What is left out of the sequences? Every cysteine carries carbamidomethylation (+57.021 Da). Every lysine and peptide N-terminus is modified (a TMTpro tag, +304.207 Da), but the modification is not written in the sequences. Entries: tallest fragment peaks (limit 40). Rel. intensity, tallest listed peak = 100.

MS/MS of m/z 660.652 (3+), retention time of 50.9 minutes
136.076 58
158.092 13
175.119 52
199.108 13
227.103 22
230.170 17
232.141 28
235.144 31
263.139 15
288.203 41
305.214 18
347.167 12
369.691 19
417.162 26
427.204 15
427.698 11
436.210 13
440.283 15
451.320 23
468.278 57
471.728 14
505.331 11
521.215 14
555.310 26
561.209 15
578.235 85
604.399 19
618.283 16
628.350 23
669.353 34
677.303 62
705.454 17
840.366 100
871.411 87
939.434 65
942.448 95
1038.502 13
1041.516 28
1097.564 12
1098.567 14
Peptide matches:
1. YSNSDAVVYVGCGER (99%)
Theoretical neutral mass: 1978.9379 Da; Bond coverage: 11 of 14; Precursor neutral mass: 1978.934 Da; Stretches of unproven order: S4-D5, C12-E14
Identified fragments: y7 (840.37), b6 (942.45), b5 (871.41), y5 (578.24), y8 (939.43), y6 (677.30), Imm-Y (136.08), b1 (468.28), y1 (175.12), b3 (669.35), int. VY-CO (235.14), b7 (1041.52), b2 (555.31), intact tag (305.21), int. VY (263.14), a1 (440.28), y5-NH3 (561.21), y4 (521.22), y9 (1038.50), y1-NH3 (158.09)

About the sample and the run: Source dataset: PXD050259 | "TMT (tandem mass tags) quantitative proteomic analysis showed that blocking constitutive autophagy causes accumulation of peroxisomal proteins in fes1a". Sample source (organism): Arabidopsis thaliana. The sample: material: seedlings; medium: MS solid medium. Digestion was done with trypsin. Instrument and fragmentation method: Q Exactive HF, HCD.